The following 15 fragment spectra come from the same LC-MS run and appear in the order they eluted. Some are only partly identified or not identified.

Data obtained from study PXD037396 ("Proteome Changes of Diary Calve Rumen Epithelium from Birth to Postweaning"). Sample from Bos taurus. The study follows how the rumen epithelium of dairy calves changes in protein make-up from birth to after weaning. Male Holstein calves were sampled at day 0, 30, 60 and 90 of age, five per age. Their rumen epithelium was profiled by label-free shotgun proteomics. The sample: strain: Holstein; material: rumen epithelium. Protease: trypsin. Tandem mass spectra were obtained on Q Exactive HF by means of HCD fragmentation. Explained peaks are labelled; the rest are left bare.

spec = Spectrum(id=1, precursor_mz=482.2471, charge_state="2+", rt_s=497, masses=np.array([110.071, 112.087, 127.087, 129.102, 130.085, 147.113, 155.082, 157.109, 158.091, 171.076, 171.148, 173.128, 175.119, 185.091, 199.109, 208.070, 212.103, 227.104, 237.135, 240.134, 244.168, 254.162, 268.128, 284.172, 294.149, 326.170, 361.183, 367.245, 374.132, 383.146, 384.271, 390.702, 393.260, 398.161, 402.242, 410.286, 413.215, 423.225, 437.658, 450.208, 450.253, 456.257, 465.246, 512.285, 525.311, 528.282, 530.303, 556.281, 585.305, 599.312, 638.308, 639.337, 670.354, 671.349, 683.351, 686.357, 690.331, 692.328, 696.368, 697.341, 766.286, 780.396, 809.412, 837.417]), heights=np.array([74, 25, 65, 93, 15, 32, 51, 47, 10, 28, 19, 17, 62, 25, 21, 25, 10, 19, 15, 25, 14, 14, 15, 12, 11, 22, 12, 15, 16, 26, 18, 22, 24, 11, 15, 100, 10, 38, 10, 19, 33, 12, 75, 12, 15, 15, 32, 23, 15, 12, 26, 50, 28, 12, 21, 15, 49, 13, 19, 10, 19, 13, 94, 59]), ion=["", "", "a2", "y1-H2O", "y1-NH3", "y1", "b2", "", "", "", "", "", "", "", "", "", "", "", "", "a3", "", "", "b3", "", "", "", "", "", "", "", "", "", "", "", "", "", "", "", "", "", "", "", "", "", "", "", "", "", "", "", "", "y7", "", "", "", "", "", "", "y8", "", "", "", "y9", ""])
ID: GPP[+15.9949]GPP[+15.9949]GAPGK
Confidence in the match: speculative
Competing matches: GPP[+15.9949]GPPGAP[+15.9949]GK (speculative)
Positional isomers that this scan does not fully resolve.
Observed mass: 962.480 Da

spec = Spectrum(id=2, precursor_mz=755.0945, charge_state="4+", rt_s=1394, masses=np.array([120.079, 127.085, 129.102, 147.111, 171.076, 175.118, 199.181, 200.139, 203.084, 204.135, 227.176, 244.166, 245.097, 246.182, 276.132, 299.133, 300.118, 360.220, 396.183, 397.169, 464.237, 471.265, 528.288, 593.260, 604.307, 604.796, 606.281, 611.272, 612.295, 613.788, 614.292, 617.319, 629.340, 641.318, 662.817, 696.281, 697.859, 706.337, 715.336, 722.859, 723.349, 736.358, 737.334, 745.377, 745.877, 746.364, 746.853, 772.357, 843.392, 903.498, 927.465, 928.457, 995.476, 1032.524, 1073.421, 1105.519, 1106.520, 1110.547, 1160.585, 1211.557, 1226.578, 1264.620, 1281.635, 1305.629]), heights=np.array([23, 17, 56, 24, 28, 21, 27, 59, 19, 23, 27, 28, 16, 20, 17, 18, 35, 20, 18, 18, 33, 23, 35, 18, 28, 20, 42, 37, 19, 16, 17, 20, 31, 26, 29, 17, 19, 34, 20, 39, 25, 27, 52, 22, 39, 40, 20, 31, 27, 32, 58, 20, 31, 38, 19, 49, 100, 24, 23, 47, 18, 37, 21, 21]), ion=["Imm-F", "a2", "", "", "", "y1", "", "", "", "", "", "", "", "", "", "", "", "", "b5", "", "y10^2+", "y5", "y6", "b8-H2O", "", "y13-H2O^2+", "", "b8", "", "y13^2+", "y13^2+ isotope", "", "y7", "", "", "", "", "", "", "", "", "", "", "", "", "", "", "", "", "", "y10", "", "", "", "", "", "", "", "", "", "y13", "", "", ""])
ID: GPP[+15.9949]GASGAP[+15.9949]GPQGFQGPP[+15.9949]GEP[+15.9949]GEP[+15.9949]GQTGPAGAR
Confidence in the match: speculative
Competing matches: GP[+15.9949]PGASGAP[+15.9949]GPQGFQGPP[+15.9949]GEP[+15.9949]GEP[+15.9949]GQTGPAGAR (speculative)
Positional isomers that this scan does not fully resolve.
Observed mass: 3016.349 Da

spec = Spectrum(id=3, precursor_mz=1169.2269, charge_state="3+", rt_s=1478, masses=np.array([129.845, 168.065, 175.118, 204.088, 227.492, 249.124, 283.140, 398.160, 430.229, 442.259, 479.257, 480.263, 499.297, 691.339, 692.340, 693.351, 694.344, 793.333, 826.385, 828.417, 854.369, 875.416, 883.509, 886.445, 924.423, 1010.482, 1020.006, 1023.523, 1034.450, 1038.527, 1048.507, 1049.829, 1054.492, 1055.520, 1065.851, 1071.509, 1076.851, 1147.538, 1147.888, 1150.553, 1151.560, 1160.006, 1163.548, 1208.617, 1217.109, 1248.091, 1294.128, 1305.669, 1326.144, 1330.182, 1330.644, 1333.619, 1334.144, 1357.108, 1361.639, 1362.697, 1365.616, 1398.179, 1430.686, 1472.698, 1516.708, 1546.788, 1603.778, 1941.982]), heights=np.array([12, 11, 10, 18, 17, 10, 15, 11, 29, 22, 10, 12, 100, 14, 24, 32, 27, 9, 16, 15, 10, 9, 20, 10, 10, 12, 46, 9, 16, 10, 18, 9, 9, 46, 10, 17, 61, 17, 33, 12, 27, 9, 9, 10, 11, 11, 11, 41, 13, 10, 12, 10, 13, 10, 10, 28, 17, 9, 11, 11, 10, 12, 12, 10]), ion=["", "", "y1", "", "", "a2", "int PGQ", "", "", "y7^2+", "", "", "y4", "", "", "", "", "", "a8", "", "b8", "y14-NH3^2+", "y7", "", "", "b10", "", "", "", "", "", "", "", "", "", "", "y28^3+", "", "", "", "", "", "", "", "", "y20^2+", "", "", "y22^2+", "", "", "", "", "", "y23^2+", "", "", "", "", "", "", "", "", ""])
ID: FEPGQSHAGVVQYSHNQM[+15.9949]QEHVDLRDPNIR isolated at M+1
Confidence in the match: tentative
Observed mass: 3504.659 Da (M+1 peak)

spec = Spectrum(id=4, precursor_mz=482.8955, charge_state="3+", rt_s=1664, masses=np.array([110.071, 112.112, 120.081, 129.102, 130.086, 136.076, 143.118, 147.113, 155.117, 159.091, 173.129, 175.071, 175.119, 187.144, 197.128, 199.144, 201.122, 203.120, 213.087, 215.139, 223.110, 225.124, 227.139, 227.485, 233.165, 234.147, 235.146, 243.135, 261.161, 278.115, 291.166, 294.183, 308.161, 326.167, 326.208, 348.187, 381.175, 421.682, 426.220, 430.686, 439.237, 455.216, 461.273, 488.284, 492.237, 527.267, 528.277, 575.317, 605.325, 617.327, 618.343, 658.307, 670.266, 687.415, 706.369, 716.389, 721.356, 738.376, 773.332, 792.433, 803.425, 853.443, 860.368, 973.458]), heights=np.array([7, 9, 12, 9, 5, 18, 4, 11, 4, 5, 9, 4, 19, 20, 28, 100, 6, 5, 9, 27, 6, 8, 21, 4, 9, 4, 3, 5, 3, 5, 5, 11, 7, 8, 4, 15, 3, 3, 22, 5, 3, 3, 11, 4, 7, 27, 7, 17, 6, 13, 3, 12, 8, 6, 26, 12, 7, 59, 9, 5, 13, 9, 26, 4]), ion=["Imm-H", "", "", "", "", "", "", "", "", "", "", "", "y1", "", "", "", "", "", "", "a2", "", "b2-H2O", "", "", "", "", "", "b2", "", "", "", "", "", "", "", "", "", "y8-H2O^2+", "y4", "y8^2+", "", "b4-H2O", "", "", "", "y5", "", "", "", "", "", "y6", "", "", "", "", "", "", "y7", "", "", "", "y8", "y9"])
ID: ELETLSDMTGGHR isolated at M+1
Confidence in the match: firm
Formula: C58H96N18O23S
Bond coverage: 8 of 12
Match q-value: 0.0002
Observed mass: 1445.665 Da (M+1 peak)

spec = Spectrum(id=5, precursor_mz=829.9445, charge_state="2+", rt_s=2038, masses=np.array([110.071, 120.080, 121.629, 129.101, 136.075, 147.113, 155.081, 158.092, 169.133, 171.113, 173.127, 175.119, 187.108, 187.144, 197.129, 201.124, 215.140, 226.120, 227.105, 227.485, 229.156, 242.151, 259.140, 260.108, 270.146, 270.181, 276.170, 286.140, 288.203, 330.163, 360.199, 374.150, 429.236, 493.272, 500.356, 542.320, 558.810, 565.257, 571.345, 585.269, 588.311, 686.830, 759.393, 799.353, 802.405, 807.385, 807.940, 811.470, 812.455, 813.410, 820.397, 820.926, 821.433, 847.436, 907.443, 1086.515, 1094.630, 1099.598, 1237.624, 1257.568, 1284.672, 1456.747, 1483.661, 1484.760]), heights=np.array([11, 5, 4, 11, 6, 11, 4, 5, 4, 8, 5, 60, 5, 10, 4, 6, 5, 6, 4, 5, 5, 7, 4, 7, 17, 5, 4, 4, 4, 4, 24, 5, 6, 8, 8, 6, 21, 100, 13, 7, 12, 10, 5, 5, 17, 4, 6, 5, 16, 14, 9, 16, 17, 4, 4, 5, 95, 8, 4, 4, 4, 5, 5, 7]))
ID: not identified
Observed mass: 1657.874 Da

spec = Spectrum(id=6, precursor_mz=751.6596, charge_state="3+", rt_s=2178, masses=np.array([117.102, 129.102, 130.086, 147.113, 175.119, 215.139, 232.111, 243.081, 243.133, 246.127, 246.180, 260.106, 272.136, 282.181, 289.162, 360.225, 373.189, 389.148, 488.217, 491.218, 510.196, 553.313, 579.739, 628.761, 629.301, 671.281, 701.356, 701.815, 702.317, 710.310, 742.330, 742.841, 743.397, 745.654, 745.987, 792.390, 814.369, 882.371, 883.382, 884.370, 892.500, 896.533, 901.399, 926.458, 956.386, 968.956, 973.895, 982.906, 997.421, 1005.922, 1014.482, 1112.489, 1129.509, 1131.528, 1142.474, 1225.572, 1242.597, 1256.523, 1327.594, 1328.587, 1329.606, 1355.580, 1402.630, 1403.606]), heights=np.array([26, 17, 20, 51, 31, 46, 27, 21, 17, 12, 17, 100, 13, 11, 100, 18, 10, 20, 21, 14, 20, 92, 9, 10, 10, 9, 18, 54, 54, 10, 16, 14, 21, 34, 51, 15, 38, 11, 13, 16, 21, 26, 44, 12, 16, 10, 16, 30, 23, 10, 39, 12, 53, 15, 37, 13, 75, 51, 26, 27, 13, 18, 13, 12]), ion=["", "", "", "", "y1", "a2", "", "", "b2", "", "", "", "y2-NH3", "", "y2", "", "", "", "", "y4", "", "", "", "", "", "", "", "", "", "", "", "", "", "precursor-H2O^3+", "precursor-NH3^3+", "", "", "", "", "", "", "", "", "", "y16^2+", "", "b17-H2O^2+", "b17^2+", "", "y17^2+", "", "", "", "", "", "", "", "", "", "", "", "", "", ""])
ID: EIVNVGHSFHVNFEDSDNR with a calcium ion in place of two protons (+37.947 Da) (unlocalised)
Confidence in the match: tentative
Observed mass: 2251.957 Da

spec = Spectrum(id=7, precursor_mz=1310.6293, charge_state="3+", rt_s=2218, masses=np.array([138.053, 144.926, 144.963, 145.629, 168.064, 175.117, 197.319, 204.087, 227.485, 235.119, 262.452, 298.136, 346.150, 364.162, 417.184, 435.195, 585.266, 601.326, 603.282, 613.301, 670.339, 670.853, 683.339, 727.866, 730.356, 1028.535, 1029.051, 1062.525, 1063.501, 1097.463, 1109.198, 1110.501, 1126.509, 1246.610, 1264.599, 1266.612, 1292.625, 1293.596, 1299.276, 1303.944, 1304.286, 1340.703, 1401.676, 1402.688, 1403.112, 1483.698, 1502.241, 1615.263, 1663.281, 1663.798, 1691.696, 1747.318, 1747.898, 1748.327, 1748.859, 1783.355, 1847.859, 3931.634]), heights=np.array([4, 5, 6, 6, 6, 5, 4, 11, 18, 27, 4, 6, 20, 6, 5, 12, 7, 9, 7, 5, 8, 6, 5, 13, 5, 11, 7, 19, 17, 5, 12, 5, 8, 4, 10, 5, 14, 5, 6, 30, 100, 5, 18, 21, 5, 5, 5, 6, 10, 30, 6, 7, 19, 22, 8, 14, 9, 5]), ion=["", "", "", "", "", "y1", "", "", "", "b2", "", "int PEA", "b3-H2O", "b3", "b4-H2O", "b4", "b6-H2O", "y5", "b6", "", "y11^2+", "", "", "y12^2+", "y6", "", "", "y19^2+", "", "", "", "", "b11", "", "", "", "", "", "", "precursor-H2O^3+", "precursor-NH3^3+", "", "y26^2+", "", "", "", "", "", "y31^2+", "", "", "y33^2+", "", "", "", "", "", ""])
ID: HPEAPAPPEAEPPGALQDGAQGLQDDRPQVEEPESLR isolated at M+2
Confidence in the match: good
Formula: C167H259N49O61
Bond coverage: 11 of 36
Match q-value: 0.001
Protein match: Pyridoxal-dependent decarboxylase domain-containing protein 1 (PDXDC1, A7MBC2)
Species: Bos taurus
Observed mass: 3928.866 Da (M+2 peak)

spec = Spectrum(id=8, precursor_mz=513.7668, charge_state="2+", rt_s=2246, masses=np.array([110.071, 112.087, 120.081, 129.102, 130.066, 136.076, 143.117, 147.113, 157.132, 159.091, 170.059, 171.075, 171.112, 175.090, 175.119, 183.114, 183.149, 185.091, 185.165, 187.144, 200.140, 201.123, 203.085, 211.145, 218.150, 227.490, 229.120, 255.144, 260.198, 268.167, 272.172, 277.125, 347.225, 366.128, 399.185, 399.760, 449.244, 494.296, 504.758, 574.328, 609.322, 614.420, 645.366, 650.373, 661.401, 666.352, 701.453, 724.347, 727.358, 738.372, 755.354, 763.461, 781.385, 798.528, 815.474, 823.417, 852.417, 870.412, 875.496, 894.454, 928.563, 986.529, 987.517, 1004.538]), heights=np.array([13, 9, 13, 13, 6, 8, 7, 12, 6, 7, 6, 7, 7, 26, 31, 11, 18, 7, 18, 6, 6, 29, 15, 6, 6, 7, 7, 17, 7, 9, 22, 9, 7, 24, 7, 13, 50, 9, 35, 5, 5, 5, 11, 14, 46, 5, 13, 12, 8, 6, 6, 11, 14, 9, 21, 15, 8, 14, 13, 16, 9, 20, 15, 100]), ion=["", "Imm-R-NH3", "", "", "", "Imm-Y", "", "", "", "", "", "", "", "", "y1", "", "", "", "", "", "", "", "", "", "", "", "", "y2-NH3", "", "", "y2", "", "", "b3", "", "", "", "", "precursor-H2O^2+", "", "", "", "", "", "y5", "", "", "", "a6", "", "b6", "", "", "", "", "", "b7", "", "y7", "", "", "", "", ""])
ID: EVDLYLPR, carrying a sodium ion in place of a proton (+21.982 Da) at an undetermined site
Confidence in the match: good
Observed mass: 1025.519 Da

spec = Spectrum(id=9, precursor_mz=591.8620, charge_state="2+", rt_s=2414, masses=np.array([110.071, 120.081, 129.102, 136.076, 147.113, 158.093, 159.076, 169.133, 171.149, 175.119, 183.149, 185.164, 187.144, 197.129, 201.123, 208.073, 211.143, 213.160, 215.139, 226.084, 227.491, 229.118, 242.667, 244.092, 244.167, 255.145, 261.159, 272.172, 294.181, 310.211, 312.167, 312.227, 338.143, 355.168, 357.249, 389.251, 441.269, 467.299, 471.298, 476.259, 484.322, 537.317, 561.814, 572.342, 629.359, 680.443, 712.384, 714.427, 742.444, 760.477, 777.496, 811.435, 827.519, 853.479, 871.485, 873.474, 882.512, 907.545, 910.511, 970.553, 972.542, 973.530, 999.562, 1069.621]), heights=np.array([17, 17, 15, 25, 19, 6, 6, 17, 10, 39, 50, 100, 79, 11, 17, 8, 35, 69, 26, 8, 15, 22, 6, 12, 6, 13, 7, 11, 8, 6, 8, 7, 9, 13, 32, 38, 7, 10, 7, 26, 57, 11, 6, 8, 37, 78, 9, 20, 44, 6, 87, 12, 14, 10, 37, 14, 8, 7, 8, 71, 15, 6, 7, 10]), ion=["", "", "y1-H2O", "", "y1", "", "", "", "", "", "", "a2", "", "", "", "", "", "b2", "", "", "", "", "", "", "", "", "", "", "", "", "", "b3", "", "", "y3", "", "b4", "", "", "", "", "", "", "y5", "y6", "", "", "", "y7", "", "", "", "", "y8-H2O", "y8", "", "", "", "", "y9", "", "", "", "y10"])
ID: IVVELGTNPLK
Confidence in the match: firm
Formula: C54H95N13O16
Error: +6.3 ppm
Bond coverage: 8 of 10
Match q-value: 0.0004
Protein match: Decorin (DCN, P21793)
Species: Bos taurus
Observed mass: 1181.709 Da

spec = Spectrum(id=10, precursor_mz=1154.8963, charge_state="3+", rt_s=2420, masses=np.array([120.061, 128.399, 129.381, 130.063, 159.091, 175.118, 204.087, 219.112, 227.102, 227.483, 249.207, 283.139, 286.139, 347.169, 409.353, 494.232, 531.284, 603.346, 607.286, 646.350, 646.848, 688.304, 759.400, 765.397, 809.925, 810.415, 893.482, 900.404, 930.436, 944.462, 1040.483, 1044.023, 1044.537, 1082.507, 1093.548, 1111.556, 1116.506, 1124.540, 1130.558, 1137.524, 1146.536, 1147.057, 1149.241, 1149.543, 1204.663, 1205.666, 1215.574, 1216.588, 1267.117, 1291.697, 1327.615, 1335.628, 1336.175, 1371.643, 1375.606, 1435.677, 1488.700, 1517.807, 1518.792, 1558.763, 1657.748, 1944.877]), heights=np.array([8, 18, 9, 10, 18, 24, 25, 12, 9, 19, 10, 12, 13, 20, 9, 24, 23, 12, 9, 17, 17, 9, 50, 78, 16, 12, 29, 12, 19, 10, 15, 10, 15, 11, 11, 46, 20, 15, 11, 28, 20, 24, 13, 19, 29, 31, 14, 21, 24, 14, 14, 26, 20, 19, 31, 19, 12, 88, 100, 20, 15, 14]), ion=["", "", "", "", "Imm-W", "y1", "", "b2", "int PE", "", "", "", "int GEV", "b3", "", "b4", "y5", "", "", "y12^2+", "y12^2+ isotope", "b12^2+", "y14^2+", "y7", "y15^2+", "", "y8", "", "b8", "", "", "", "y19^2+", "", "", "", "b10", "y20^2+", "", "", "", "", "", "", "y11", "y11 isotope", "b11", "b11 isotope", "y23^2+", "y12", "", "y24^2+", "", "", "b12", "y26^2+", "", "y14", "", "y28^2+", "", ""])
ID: AFQFVEAHGEVC[+57.0215]PAN[+0.9840]WTPESPTIKPHPTASR
Confidence in the match: good
Formula: C155H228N42O47S
Error: +6.0 ppm
Bond coverage: 17 of 30
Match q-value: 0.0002
Protein match: Thioredoxin-dependent peroxide reductase, mitochondrial (PRDX3, P35705)
Species: Bos taurus
Observed mass: 3461.667 Da

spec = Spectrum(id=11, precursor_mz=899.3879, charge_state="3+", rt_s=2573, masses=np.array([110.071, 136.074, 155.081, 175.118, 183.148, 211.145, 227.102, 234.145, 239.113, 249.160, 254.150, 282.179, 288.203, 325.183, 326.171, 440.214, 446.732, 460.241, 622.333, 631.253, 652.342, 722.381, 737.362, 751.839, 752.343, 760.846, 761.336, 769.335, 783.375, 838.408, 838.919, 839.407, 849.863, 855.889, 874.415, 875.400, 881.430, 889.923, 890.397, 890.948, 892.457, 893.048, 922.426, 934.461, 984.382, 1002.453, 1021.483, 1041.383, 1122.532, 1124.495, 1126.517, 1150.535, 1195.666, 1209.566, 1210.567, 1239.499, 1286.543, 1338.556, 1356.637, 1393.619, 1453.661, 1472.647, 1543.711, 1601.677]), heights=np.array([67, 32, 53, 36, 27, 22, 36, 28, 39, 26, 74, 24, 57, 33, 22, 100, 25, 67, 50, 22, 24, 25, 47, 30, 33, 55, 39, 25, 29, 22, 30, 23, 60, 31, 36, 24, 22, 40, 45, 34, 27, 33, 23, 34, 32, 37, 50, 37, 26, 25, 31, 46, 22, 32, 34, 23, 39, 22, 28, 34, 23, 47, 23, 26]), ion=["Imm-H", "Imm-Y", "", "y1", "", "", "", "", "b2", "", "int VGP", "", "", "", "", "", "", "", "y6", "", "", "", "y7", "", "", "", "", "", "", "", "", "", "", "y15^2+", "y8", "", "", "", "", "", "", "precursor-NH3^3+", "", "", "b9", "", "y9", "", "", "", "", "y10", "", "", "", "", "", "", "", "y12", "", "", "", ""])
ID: HTC[+57.0215]EQGDGVGPYGWEFHDGVSFGR isolated at M+2
Confidence in the match: good
Formula: C118H160N34O38S
Bond coverage: 9 of 23
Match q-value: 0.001
Protein match: Mannosyl-oligosaccharide glucosidase (MOGS, A0A3Q1M9D9)
Species: Bos taurus
Observed mass: 2695.142 Da (M+2 peak)

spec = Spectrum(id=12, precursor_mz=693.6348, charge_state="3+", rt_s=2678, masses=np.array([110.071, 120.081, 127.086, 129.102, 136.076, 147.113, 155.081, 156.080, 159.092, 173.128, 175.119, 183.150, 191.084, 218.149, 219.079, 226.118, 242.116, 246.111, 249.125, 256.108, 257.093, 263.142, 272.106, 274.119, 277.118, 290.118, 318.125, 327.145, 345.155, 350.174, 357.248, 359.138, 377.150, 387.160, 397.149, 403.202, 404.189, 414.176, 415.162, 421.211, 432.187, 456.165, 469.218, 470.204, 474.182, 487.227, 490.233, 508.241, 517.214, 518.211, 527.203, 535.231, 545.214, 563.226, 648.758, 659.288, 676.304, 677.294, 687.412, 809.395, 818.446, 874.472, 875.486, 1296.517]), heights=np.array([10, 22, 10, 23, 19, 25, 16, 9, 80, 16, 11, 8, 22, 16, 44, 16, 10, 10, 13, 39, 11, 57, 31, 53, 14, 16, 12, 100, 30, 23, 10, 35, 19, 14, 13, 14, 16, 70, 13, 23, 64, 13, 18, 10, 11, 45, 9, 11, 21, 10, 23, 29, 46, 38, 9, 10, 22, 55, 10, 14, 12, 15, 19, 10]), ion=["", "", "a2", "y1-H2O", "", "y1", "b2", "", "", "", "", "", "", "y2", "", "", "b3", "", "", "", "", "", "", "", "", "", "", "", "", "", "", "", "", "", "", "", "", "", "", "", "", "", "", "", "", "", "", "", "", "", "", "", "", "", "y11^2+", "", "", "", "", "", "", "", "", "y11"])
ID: GPSVDVEVPDVDLEC[+57.0215]PDAK with a calcium ion in place of two protons (+37.947 Da); the site is not settled
Confidence in the match: speculative
Observed mass: 2077.883 Da

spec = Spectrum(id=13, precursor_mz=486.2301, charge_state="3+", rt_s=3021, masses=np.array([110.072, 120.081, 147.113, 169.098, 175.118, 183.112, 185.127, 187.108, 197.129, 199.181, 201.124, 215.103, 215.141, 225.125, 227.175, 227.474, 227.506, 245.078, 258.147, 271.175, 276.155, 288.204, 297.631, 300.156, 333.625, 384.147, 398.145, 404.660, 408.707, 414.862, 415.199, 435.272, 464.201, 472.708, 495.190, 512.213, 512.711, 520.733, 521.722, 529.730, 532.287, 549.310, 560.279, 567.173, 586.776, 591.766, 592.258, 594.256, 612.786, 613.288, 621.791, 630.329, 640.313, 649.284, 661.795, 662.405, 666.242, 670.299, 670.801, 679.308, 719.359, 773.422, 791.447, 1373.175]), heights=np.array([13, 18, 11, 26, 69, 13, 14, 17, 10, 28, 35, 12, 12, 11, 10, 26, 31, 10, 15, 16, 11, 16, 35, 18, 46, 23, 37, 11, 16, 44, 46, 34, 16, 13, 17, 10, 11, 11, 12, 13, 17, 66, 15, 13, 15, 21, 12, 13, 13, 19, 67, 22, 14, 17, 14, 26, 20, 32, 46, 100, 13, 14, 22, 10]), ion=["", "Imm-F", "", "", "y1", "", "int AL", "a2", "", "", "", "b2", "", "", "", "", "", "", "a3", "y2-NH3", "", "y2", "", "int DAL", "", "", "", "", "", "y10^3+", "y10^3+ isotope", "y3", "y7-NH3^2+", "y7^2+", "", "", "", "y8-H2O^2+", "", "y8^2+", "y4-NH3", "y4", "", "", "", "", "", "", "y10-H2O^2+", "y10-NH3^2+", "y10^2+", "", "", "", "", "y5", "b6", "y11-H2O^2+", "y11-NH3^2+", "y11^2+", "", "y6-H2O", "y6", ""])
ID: VDALNDEINFLR with a calcium ion in place of two protons (+37.947 Da) (unlocalised)
Confidence in the match: good
Protein match: KRT4 protein (KRT4, A4IFP2)
Species: Bos taurus
Observed mass: 1455.668 Da

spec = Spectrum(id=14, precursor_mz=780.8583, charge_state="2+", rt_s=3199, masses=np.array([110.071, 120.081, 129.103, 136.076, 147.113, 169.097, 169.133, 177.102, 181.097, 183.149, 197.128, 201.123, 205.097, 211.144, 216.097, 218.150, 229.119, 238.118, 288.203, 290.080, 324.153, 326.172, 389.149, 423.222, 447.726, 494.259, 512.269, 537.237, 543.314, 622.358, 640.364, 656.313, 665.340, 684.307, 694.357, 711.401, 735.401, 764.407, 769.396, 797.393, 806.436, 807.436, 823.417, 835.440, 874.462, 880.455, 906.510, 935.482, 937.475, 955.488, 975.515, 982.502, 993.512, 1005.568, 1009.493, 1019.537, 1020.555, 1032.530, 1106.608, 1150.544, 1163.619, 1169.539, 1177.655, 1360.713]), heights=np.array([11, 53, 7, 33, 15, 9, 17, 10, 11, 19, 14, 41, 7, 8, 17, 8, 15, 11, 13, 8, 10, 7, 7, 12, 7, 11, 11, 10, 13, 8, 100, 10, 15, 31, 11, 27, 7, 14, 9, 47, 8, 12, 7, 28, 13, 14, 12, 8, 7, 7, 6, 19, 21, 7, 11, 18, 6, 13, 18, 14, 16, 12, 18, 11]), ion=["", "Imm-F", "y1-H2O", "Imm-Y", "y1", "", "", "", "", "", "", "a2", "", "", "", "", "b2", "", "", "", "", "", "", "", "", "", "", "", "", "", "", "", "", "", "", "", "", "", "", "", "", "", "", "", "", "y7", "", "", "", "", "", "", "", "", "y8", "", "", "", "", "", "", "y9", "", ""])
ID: DIYC[+57.0215]EVC[+57.0215]EFVVK
Confidence in the match: fair
Observed mass: 1559.702 Da

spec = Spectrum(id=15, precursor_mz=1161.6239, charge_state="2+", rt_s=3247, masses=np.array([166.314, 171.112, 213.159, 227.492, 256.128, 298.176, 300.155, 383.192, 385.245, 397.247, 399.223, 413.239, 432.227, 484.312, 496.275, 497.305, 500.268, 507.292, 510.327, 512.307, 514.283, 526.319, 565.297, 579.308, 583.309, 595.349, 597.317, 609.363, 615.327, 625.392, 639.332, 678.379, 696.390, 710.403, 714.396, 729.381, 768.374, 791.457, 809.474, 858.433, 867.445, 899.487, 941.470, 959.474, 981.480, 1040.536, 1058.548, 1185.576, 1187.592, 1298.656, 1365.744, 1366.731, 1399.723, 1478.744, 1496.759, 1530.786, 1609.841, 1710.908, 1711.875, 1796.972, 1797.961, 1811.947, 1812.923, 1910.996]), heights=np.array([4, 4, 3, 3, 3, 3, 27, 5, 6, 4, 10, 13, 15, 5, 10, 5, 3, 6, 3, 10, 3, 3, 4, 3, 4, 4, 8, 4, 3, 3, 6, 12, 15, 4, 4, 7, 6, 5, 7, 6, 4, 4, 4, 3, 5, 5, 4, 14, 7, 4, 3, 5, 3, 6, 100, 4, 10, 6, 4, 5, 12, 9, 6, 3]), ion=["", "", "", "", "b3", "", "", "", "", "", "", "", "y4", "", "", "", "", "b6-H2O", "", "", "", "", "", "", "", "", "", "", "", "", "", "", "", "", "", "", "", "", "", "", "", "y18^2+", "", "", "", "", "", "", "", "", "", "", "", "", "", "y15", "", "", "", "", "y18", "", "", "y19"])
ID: GPTVGLPGISVQ[+0.9840]GLEGSLQVPGMK
Confidence in the match: speculative
Competing matches: GPTVGLPGISVQGLEGSLQ[+0.9840]VPGMK (speculative)
Positional isomers that this scan does not fully resolve.
Observed mass: 2321.233 Da